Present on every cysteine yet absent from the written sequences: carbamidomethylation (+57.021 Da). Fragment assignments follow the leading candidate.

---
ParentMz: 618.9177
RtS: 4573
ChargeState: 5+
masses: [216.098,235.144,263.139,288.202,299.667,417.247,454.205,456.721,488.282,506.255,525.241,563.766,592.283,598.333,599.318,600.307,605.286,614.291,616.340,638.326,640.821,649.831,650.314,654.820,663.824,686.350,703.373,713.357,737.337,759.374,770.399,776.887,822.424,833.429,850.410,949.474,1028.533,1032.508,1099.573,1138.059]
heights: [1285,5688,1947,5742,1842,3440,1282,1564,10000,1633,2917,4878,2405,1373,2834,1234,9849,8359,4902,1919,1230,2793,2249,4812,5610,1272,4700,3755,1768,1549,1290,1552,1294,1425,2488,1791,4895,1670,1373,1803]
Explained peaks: 288.202 y(2) +IR, 417.247 y(3) +Q[Deamidated], 488.282 y(4) +A, 616.340 y(5) +Q, 703.373 y(6) +S, 1028.533 y(9) +PDI, 1099.573 y(10) +A, 776.887 y(14)²⁺, 833.429 y(15)²⁺ +L, 263.139 b(2) +YV, 456.721 b(8)²⁺, 506.255 b(9)²⁺ +V, 563.766 b(10)²⁺ +D, 614.291 b(11)²⁺ +T, 663.824 b(12)²⁺ +V, 713.357 b(13)²⁺ +V, 1138.059 b(21)²⁺, 599.318 y(5)-NH3, 686.350 y(6)-NH3, 605.286 b(11)-H2O²⁺, 654.820 b(12)-H2O²⁺, 235.144 a(2), 216.098 internal-SQ, 454.205 internal-STQH
Rank 1: YVDGRPHSVDTVVLSTQHAPDISQAQ[Deamidated]IR
Confidence: 0.98
Elemental formula: C133H212N40O45
Calculated monoisotopic mass: 3089.5530 Da
Error: -0.3 ppm
Intensity explained: 76%
Source protein: S-adenosylmethionine synthase (metK, Q1LS34)
Measured neutral mass: 3089.552 Da
Order not fixed by the main ion series: Y1-V2, D3-S8, S15-H18, P20-D21, I27-R28

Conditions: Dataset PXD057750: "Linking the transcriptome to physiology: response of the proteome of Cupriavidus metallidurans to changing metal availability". Sample source (organism): Cupriavidus metallidurans CH34. The sample: medium: Tris-buffered mineral salt medium with sodium gluconate. Cleaved with trypsin. The instrument was Orbitrap Exploris 480, and the fragmentation method was HCD.